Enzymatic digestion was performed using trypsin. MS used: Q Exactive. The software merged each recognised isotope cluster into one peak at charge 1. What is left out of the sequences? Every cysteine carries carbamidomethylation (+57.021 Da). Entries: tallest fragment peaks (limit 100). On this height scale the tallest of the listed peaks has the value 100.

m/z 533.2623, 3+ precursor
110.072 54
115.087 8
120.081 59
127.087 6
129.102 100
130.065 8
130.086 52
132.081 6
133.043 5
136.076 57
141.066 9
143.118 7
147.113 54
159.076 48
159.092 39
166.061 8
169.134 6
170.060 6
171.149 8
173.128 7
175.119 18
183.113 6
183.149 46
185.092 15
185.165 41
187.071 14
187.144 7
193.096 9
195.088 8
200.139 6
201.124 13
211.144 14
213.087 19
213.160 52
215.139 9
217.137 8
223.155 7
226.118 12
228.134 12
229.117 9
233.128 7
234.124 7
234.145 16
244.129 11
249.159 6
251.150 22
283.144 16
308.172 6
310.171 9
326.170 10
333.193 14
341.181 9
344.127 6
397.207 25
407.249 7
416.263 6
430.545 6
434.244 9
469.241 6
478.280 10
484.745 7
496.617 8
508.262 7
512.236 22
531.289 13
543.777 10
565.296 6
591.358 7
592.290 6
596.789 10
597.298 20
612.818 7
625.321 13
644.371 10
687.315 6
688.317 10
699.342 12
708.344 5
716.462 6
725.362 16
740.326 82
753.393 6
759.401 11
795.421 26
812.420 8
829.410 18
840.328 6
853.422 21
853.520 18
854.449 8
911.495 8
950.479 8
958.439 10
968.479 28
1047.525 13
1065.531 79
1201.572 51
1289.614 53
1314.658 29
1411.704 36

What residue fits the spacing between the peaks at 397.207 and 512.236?
A gap of 115.029 fits aspartate (D), residue mass 115.027.

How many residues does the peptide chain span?
The peptide is 14 residues long.

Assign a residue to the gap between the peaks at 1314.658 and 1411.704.
With a residue mass of 97.053, proline (P) matches the gap of 97.046.

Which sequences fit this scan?
1) DAPIDKEGFLDYSK, probability 99%

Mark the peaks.
  120.081 immonium F
  129.102 y1-18
  130.086 y1-17
  136.076 immonium Y
  147.113 y1
  159.076 a2
  187.071 b2
  234.145 y2
  326.170 internal PID
  397.207 b4
  512.236 b5
  543.777 b10^2+
  592.290 b11-18^2+
  625.321 y5
  829.410 y7
  1201.572 b11
  1314.658 y11
  1411.704 y12

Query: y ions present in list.
y1, y2, y5, y7, y11 and y12.

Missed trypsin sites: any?
1 missed, following K6.